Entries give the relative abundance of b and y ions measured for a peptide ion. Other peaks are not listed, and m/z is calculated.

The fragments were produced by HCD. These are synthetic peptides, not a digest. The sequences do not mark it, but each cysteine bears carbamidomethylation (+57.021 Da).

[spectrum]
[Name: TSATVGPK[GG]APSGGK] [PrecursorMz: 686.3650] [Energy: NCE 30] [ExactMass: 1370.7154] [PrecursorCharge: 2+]
147.113  10 "y(1)"
189.087  40 "b(2)"
204.134  10 "y(2)"
260.124  60 "b(3)"
261.156  30 "y(3)"
361.172  150 "b(4)"
428.238  70 "y(8)++"
445.241  250 "y(5)"
456.749  180 "y(9)++"
460.240  60 "b(5)"
506.283  120 "y(10)++"
516.278  130 "y(6)"
556.807  70 "y(11)++"
592.325  70 "y(12)++"
635.841  20 "y(13)++"
758.416  30 "y(7)"
855.468  340 "y(8)"
856.452  90 "b(8)"
912.490  999 "y(9)"
927.489  30 "b(9)"
1011.558  200 "y(10)"
1112.606  90 "y(11)"
1183.643  20 "y(12)"

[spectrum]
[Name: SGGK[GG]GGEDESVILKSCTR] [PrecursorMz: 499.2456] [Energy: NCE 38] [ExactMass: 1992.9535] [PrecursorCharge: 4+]
145.061  190 "b(2)"
175.119  120 "y(1)"
202.082  40 "b(3)"
222.614  20 "b(4)++"
276.167  40 "y(2)"
326.166  170 "y(5)++"
382.708  210 "y(6)++"
436.197  110 "y(3)"
439.250  220 "y(7)++"
444.220  80 "b(4)"
488.784  110 "y(8)++"
501.242  50 "b(5)"
523.229  889 "y(4)"
532.300  190 "y(9)++"
558.263  40 "b(6)"
596.821  70 "y(10)++"
651.324  989 "y(5)"
654.335  100 "y(11)++"
687.306  40 "b(7)"
747.367  110 "y(13)++"
764.408  999 "y(6)"
775.878  140 "y(14)++"
802.333  50 "b(8)"
877.492  559 "y(7)"
976.561  70 "y(8)"
1063.593  90 "y(9)"

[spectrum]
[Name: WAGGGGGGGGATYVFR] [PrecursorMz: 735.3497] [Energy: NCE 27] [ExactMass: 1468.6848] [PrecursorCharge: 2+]
175.119  90 "y(1)"
258.124  280 "b(2)"
315.145  100 "b(3)"
322.187  180 "y(2)"
372.167  70 "b(4)"
421.256  120 "y(3)"
429.188  40 "b(5)"
486.210  20 "b(6)"
521.259  40 "y(11)++"
543.231  10 "b(7)"
549.770  60 "y(12)++"
578.281  60 "y(13)++"
584.319  120 "y(4)"
600.253  10 "b(8)"
606.791  320 "y(14)++"
642.310  210 "y(15)++"
685.367  200 "y(5)"
756.404  90 "y(6)"
813.425  150 "y(7)"
870.447  210 "y(8)"
927.468  300 "y(9)"
984.490  290 "y(10)"
1041.511  280 "y(11)"
1098.533  290 "y(12)"
1148.512  10 "b(14)"
1155.554  300 "y(13)"
1212.576  999 "y(14)"
1283.613  300 "y(15)"

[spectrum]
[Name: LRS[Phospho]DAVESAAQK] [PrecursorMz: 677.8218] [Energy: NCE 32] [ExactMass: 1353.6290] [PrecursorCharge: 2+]
147.113  709 "y(1)"
270.192  190 "b(2)"
275.171  599 "y(2)"
346.208  480 "y(3)"
417.246  210 "y(4)"
426.187  80 "b(7)++"
437.191  130 "b(3)"
469.703  250 "b(8)++"
504.278  450 "y(5)"
505.221  130 "b(9)++"
540.740  80 "b(10)++"
552.218  390 "b(4)"
621.280  50 "y(11)++"
623.255  180 "b(5)"
633.320  340 "y(6)"
722.323  519 "b(6)"
732.389  140 "y(7)"
803.426  310 "y(8)"
851.366  519 "b(7)"
918.453  180 "y(9)"
938.398  150 "b(8)"
1009.435  390 "b(9)"
1080.472  999 "b(10)"
1085.451  90 "y(10)"
1208.531  400 "b(11)"